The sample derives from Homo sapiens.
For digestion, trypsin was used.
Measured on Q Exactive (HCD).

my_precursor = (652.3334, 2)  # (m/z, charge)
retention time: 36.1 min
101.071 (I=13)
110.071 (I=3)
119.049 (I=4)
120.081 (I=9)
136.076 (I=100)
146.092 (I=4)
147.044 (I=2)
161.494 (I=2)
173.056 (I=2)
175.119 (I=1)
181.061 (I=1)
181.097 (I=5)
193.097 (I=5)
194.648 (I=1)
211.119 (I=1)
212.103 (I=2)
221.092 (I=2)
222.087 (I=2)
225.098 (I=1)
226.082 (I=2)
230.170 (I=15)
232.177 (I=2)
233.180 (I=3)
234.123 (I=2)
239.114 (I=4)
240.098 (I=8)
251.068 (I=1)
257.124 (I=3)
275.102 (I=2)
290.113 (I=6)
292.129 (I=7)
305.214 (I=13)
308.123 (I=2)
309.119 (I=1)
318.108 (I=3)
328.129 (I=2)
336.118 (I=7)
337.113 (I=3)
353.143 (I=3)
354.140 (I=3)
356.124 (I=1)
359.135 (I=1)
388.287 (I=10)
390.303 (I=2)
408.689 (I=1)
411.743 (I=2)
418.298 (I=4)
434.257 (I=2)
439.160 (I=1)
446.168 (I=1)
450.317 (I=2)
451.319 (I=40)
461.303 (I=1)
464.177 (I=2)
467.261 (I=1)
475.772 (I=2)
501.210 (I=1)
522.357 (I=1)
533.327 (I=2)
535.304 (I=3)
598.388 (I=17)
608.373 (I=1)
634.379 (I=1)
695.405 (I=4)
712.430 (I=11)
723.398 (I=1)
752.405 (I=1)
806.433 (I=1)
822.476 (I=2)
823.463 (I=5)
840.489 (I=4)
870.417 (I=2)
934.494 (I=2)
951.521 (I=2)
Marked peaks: 451.32 (y1); 598.39 (y2); 712.43 (y3); 840.49 (y4); 173.06 (b2); 336.12 (b3); 464.18 (b4); 695.41 (y3-NH3); 822.48 (y4-H2O); 823.46 (y4-NH3); 951.52 (y5-NH3); 318.11 (b3-H2O); 446.17 (b4-H2O); 308.12 (a3); 193.10 (int GY-CO); 221.09 (int GY); 257.12 (int QQ); 292.13 (int YQ); 101.07 (imm(Q)); 120.08 (imm(F)); 136.08 (imm(Y)); 305.21 (cleaved tag)
ID: DGYQQNFK[TMTpro] (prob. 99%)
Modifications: a TMTpro tag on K8
Explained intensity: 65%
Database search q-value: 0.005
Protein: Caprin-1 (CAPRIN1, Q14444)
Position in protein: 668-675
Species: Homo sapiens
Residues the ladder does not order: D1-G2